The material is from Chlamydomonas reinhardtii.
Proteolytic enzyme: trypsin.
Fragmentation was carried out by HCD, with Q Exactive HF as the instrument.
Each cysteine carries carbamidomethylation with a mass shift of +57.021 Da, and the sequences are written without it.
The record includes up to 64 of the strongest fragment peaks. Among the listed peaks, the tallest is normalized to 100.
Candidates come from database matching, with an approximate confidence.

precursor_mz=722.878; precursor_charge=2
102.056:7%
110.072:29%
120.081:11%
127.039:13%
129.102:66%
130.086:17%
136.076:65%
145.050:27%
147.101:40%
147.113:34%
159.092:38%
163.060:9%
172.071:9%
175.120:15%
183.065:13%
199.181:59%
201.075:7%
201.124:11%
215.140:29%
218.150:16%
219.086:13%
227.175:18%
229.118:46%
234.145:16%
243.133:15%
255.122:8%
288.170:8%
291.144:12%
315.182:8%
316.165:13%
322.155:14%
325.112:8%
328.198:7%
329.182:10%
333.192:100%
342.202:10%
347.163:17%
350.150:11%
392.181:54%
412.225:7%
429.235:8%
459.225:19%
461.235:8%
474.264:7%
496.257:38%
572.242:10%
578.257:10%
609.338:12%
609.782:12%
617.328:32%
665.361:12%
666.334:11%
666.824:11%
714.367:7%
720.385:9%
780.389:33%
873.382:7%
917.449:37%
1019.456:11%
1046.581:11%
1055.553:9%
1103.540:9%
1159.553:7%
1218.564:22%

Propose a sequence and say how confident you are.
IIDSVHYGVDQAK (near certain)

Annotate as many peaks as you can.
147.113: y1, 218.150: y2, 461.235: y4, 617.328: y6, 780.389: y7, 917.449: y8, 459.225: y8^2+, 1103.540: y10, 1218.564: y11, 609.782: y11^2+, 666.334: y12^2+, 227.175: b2, 342.202: b3, 429.235: b4, 665.361: b6, 129.102: y1-H2O, 130.086: y1-NH3, 201.124: y2-NH3, 328.198: y3-H2O, 329.182: y3-NH3, 199.181: a2, 714.367: precursor-NH3^2+, 110.072: imm(H), 136.076: imm(Y)

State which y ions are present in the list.
y1, y2, y4, y6, y7, y8, y10, y11 and y12.